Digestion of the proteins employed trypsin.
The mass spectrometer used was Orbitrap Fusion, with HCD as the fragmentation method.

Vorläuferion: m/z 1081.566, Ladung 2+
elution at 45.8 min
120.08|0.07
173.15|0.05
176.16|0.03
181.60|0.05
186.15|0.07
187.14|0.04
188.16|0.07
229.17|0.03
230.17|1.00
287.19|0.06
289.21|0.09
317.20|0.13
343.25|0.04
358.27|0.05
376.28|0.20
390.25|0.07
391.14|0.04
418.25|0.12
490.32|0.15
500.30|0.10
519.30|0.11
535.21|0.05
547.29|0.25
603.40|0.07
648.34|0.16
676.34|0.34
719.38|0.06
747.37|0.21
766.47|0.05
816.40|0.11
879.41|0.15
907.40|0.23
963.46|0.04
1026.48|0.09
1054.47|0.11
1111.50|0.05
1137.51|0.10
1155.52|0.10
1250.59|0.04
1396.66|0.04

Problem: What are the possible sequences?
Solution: (+229.16)-STEEAC(+57.02)FTLQYLNK(+229.16), 0.99

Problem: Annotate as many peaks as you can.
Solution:
mz,ion
120.08,F immonium
230.17,intact tag
289.21,a1
317.20,b1
358.27,y1-H2O
376.28,y1
390.25,a2
418.25,b2
490.32,y2
519.30,a3
547.29,b3
603.40,y3
648.34,a4
676.34,b4
719.38,a5
747.37,b5
766.47,y4
879.41,a6
907.40,b6
1026.48,a7
1054.47,b7
1137.51,b8-H2O
1155.52,b8
1250.59,b9-H2O
1396.66,b10

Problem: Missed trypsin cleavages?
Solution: The peptide contains none.

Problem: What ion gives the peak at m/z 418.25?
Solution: At m/z 418.25: b2, corresponding to the first 2 residues (ST), charge 1+.

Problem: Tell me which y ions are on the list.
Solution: y1, y2, y3 and y4.

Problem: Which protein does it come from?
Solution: Microtubule-associated protein 1B (Map1b, P15205), residues 377 to 390.